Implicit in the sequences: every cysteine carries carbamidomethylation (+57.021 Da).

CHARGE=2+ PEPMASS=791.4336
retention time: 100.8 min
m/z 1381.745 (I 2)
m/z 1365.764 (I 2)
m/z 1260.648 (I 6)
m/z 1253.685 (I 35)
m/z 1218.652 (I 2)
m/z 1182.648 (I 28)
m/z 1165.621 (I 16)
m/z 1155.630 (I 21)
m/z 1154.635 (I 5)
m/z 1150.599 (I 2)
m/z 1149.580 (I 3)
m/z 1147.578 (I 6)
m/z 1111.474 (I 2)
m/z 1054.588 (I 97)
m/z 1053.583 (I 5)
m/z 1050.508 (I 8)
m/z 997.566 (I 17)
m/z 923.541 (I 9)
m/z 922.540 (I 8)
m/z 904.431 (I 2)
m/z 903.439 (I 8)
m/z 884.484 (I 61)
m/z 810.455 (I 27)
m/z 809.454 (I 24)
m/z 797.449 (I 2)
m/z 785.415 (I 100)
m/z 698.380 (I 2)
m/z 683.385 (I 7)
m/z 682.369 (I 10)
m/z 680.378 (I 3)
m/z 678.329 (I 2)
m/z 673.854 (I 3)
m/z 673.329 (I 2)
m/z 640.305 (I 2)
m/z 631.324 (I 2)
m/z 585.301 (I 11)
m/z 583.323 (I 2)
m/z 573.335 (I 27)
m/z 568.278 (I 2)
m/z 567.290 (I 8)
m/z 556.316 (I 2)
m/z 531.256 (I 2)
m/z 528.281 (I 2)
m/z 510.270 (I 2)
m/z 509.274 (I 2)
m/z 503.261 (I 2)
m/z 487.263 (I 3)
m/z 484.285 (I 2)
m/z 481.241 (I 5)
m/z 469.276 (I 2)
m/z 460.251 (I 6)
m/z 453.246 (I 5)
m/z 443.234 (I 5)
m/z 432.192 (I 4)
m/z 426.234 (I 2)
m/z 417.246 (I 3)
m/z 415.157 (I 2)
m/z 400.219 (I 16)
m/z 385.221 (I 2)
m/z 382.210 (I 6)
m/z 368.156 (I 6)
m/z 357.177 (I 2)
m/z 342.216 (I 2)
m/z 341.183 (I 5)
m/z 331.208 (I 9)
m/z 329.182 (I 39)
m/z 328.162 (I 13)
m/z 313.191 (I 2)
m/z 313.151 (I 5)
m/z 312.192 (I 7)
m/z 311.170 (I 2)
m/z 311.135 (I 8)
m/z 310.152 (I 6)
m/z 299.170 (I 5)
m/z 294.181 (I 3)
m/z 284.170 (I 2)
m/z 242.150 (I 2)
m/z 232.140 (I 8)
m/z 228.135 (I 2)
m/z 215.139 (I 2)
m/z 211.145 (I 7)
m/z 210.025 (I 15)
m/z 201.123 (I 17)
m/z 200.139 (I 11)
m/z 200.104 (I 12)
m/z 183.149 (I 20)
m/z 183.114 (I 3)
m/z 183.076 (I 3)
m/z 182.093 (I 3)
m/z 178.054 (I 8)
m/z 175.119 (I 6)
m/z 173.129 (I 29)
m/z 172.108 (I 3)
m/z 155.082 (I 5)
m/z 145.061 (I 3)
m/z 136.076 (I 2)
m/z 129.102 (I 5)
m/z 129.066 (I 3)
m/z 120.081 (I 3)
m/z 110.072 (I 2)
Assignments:
y1: 175.119
y2: 232.140
y3: 331.208
y4: 460.251
y5: 573.335
y7: 785.415
y8: 884.484
y9: 997.566
y10: 1054.588
y11: 1182.648
y12: 1253.685
y13: 1381.745
b2: 201.123
b3: 329.182
b4: 400.219
b5: 528.281
b6: 585.301
b7: 698.380
b8: 797.449
y11-NH3: 1165.621
y13-H2O^2: 682.369
b2-H2O: 183.114
b3-H2O: 311.170
b4-H2O: 382.210
b5-H2O: 510.270
b6-H2O: 567.290
b6-NH3: 568.278
b7-H2O: 680.378
a2: 173.129
int. QA-CO: 172.108
int. QA: 200.104
int. IQ: 242.150
int. QGI: 299.170
int. QAQ: 328.162
Likeliest peptide: SIQAQGIVPDIEVGR
ID confidence: confident
Close rivals: nothing close
PTMs: none
Calculated monoisotopic mass: 1580.8522 Da
Explained intensity: 63%
Bonds covered: 12 of 14
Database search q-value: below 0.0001
Protein: Probable carboxyl-terminal protease (PA5134, Q9HU50)
Residues: 356-370
Species: Pseudomonas aeruginosa

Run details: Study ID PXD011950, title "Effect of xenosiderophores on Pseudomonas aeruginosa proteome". Taxon: Pseudomonas aeruginosa PAO1. Experimental condition: strain: PAO1; material: cell lysate; medium: iron-starvation medium. Proteins were subjected to digestion with trypsin. Run on Q Exactive.